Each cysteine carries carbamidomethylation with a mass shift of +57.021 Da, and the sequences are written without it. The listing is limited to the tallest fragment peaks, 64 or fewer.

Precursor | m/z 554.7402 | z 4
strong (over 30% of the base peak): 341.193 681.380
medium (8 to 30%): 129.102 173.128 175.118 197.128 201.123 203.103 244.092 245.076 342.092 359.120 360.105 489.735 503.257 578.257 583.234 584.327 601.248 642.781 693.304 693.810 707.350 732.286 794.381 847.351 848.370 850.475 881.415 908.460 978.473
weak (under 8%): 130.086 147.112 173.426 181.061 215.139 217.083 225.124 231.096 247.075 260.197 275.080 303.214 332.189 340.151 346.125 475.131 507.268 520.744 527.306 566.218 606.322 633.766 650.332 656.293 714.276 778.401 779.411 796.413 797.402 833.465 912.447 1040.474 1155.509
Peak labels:
| m/z | ion |
|---|---|
| 175.12 | y1+ +R |
| 303.21 | y2+ +K |
| 527.31 | y4+ +SH |
| 584.33 | y5+ +G |
| 681.38 | y6+ +P |
| 341.19 | y6++ |
| 796.41 | y7+ +D |
| 1040.47 | y9+ +ED |
| 520.74 | y9++ |
| 1155.51 | y10+ +D |
| 578.26 | y10++ |
| 642.78 | y11++ +E |
| 693.30 | y12++ +T |
| 601.25 | b5+ |
| 732.29 | b6+ +M |
| 332.19 | y6-H2O++ |
| 778.40 | y7-H2O+ |
| 633.77 | y11-H2O++ |
| 225.12 | b2-H2O+ |
| 340.15 | b3-H2O+ |
| 583.23 | b5-H2O+ |
| 714.28 | b6-H2O+ |
| 215.14 | a2+ |
| 173.13 | int. VT-CO |
| 201.12 | int. VT |
| 203.10 | int. TE-CO |
| 217.08 | int. ED-CO |
| 231.10 | int. TE |
| 244.09 | int. DQ |
| 245.08 | int. ED |
| 247.08 | int. DM |
| 342.09 | int. DED-H2O |
| 346.13 | int. TED |
| 359.12 | int. DQD |
| 360.11 | int. DED |
| 475.13 | int. DEDD |
| 507.27 | int. PGSHK |
| 693.81 | y12++ isotope |
Assignment: ELDQDMVTEDEDDPGSHKR
How sure: secure, 99%
Calculated mass: 2214.9335 Da
Precursor mass error: -0.8 ppm
Bond coverage: 12 of 18
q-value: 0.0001
Protein match: Bromodomain adjacent to zinc finger domain protein 1A (BAZ1A, Q9NRL2)
Residues: 724-742
Precursor neutral mass: 2214.932 Da

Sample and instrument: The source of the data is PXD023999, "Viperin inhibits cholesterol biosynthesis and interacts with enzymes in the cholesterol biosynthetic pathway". The biological material was derived from Homo sapiens. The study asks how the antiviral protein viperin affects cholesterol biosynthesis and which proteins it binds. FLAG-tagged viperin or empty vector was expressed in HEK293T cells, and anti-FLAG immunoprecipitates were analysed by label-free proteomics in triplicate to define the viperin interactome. Recorded for this sample: strain: HEK293T; material: cells; genotype: 3x-FLAG empty vector; treatment: anti-FLAG pull-down; extract: anti-FLAG immunoprecipitation. The digestion used trypsin. Instrument: Orbitrap Fusion, HCD.